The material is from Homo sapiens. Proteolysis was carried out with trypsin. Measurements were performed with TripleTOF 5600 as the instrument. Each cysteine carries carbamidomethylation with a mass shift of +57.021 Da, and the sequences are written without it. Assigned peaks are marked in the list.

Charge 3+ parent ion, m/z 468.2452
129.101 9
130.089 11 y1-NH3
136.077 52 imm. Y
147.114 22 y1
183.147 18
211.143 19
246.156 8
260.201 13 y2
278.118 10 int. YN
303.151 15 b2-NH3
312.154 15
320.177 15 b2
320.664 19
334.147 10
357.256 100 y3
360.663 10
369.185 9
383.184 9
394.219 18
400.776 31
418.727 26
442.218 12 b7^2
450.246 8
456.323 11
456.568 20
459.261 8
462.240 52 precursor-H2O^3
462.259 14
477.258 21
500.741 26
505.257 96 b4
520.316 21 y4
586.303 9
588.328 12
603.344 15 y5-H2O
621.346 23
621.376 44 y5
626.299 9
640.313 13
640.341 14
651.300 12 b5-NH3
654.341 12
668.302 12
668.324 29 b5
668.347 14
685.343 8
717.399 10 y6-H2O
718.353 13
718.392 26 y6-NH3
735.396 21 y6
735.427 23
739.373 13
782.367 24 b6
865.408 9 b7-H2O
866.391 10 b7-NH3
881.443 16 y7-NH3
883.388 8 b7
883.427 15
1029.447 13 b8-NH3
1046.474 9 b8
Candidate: YRGQYNTYPIK
Assignment confidence: very strong, 99%
Next best: none
Modified residues: none
Calculated mass: 1401.7041 Da
Error: +6.9 ppm
Bond coverage: 8 of 10
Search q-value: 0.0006
Protein: Protein transport protein Sec61 subunit alpha isoform 1 (SEC61A1, P61619)
Precursor neutral mass: 1401.714 Da
Stretches of unproven order: Y1-R2, G3-Q4